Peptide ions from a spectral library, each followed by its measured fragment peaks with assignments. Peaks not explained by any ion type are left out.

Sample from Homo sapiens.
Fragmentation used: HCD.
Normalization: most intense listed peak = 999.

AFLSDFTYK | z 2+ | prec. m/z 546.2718
120.0805 854 immonium F
129.1018 41 y1-H2O
130.0861 11 y1-NH3
136.0756 38 immonium Y
147.1124 41 y1
173.1277 15 int LS-CO
191.1170 999 a2
201.1226 30 int LS
219.1118 455 b2
233.1637 63 int FL-CO
261.1589 26 int FL
263.1003 11 int DF
292.1635 13 y2-H2O
298.1394 13 int LSD-H2O
310.1747 186 y2
316.1484 36 int LSD
332.1958 24 b3
346.1375 14 int DFT-H2O
350.1332 34 int SDF
364.1489 12 int DFT
411.2215 122 y3
451.1793 66 int SDFT
501.7495 26 y8-H2O++
540.2814 33 y4-H2O
558.2904 178 y4
673.3174 133 y5
742.3412 29 y6-H2O
760.3477 760 y6
855.4200 76 y7-H2O
873.4308 897 y7
1020.4968 37 y8
Probability: 99%

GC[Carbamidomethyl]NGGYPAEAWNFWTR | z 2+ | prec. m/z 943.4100
120.0807 136 immonium F
133.0426 55 immonium C(cam)
136.0756 177 immonium Y
172.0721 28 int NG
175.1188 159 y1
218.0595 49 b2
229.0927 76 int NGG
462.2480 53 y3
592.1831 68 b6-NH3
609.3143 48 y4
639.3052 62 y10++
723.3499 52 y5
909.4374 57 y6
980.4690 145 y7
1109.5087 56 y8
1180.5560 57 y9
1277.6067 999 y10
Probability: 99%